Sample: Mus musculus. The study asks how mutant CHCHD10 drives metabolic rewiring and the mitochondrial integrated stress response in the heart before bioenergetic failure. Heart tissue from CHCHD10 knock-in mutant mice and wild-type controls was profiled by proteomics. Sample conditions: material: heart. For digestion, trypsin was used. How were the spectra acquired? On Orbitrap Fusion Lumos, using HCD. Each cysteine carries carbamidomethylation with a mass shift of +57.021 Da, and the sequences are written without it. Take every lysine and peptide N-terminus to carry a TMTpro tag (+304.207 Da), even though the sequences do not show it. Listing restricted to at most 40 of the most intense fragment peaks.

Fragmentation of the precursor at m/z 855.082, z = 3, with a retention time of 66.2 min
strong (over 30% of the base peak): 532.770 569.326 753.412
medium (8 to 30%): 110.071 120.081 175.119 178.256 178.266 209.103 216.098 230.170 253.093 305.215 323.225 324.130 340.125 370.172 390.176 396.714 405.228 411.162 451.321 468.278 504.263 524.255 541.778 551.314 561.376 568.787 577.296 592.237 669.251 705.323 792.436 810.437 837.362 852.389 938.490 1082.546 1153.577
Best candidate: YTPSGQSGAAASESLFISN(deam)HAY (0.98)
Modifications: deamidation on N19
Calculated monoisotopic mass: 2562.2199 Da
Explained intensity: 61%
Backbone bonds with an ion: 11 of 21
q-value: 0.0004
Species: Mus musculus
Neutral mass: 2562.224 Da
Stretches of unproven order: P3-S4, S7-G8, A10-L15, S18-N19, H20-Y22
Labelled peaks:
- 110.071: imm H
- 120.081: imm F
- 209.103: internal HA
- 216.098: internal QS
- 253.093: internal N(deam)H
- 305.215: cleaved tag
- 324.130: internal N(deam)HA
- 340.125: internal SN(deam)H
- 370.172: internal PSGQ
- 390.176: y3
- 411.162: internal SN(deam)HA
- 468.278: b1
- 551.314: b2-H2O
- 569.326: b2
- 592.237: y5
- 705.323: y6
- 753.412: b4
- 810.437: b5
- 852.389: y7
- 938.490: b6
- 1082.546: b8
- 1153.577: b9